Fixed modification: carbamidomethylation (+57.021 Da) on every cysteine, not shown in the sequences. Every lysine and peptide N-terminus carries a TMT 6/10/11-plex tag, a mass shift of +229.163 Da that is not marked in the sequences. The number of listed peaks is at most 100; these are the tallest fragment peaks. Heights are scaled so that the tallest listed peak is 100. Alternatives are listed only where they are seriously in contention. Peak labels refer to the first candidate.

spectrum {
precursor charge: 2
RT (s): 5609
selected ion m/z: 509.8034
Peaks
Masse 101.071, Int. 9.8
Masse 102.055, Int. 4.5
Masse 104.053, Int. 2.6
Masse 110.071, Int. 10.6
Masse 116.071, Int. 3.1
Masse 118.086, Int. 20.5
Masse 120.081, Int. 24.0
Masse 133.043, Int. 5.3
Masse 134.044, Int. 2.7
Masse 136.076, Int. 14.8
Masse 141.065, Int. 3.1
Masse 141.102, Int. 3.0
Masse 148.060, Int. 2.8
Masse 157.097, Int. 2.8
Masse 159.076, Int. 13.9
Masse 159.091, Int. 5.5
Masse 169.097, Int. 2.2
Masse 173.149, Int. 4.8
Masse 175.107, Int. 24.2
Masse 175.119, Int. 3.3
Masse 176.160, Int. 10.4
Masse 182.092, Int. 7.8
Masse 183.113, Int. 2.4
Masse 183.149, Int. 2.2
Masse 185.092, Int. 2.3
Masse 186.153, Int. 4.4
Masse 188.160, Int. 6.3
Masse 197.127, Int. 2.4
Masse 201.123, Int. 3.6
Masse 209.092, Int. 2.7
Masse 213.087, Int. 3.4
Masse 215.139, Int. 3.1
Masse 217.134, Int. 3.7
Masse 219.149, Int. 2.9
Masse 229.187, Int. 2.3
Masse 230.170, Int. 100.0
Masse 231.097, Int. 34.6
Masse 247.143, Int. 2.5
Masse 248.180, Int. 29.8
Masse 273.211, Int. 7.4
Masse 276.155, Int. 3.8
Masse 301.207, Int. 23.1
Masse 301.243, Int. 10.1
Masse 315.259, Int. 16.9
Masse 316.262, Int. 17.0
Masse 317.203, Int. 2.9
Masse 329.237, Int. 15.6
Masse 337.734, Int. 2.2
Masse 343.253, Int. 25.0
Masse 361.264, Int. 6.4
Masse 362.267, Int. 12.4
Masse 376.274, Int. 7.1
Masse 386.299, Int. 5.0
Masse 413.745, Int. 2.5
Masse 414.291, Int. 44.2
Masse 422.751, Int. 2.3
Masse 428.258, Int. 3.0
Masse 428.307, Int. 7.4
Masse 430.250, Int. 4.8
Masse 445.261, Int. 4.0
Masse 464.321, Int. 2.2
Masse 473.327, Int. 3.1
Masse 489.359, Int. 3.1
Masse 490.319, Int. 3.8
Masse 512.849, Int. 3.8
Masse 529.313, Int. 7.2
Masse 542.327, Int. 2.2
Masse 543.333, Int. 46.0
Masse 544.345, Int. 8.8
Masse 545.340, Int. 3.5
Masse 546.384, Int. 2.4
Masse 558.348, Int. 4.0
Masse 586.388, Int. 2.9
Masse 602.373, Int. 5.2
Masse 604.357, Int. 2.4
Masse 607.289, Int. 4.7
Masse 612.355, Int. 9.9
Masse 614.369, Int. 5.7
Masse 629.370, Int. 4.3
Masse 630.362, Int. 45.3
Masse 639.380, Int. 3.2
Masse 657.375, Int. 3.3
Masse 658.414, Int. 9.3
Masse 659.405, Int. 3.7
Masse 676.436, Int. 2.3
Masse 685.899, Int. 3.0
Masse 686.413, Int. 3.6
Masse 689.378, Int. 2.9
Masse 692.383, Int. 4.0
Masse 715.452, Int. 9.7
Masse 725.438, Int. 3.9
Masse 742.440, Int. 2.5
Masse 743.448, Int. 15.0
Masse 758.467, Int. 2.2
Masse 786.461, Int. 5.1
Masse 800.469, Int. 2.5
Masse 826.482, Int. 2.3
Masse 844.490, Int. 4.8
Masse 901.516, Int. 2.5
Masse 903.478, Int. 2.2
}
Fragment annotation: 118.086 = y1 +V, 175.107 = y2 +G, 276.155 = y3 +T, 329.237 = b1 +V, 428.307 = b2 +V, 543.333 = b3 +D, 630.362 = b4 +S, 743.448 = b5 +L, 844.490 = b6 +T, 901.516 = b7 +G, 157.097 = y2-18, 612.355 = b4-18, 725.438 = b5-18, 826.482 = b6-18, 301.243 = a1, 602.373 = a4, 715.452 = a5, 230.170 = tag ion
Peptide matches:
#1 VVDSLTGV: 99%
Modifications: only the fixed ones
Chemical formula: C42[13C]4H80N9[15N]O15
Monoisotopic mass: 1017.5909 Da
Precursor error: +1.3 ppm
Share of listed intensity explained: 38%
Residues whose order the peaks leave open: none

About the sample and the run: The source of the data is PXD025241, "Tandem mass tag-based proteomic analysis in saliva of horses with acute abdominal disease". The sample was prepared from Equus caballus. The study asks how the salivary proteome of horses changes with acute abdominal disease, to find possible biomarkers. Saliva from diseased horses and healthy horses was labelled with TMT 6-plex and run in multiplexed sets, each containing a pooled internal standard. Recorded for this sample: material: saliva; mixed conditions: acute abdominal disease and healthy horses with pooled internal standard. The sample was digested using trypsin. Note that the instrument was Q Exactive Plus.